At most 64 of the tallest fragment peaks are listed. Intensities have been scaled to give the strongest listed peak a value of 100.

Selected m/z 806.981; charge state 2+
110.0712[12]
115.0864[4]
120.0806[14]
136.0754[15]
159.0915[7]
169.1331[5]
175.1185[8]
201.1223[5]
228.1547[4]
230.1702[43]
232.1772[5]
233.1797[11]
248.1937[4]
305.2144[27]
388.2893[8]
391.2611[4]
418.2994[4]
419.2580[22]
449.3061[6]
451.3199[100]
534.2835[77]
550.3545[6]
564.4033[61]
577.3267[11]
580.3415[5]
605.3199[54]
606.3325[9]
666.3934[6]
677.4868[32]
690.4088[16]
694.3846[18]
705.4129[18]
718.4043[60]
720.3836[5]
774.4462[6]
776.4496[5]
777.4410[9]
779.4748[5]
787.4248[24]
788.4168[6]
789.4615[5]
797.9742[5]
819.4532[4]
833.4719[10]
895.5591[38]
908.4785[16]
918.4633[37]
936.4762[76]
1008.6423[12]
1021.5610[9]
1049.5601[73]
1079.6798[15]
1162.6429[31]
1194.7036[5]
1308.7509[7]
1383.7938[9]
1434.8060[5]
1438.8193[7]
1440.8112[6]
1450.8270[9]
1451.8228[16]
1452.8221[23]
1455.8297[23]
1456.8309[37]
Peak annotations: {"201.1223": "internal LS", "305.2144": "tag ion", "391.2611": "a1+", "419.2580": "b1+", "451.3199": "y1+", "534.2835": "b2+", "564.4033": "y2+", "577.3267": "a3+", "605.3199": "b3+", "677.4868": "y3+", "690.4088": "a4+", "718.4043": "b4+", "787.4248": "b5-H2O+", "788.4168": "b5-NH3+", "797.9742": "prec-H2O++", "895.5591": "y5+", "908.4785": "a6+", "918.4633": "b6-H2O+", "936.4762": "b6+", "1008.6423": "y6+", "1021.5610": "a7+", "1049.5601": "b7+", "1079.6798": "y7+", "1162.6429": "b8+", "1194.7036": "y8+"}
Best match: (tmtpro)-NDALSMIIK(tmtpro) - secure, 99%
Bond coverage: 7 of 8 | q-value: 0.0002 | Precursor neutral mass: 1611.947 Da | Order not fixed by the main ion series: S5-M6

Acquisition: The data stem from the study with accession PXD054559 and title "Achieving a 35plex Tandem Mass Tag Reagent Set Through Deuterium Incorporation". Derived from Homo sapiens. Conditions of this sample: material: cells. Protease for the digest: trypsin. Precursor fragmentation: HCD.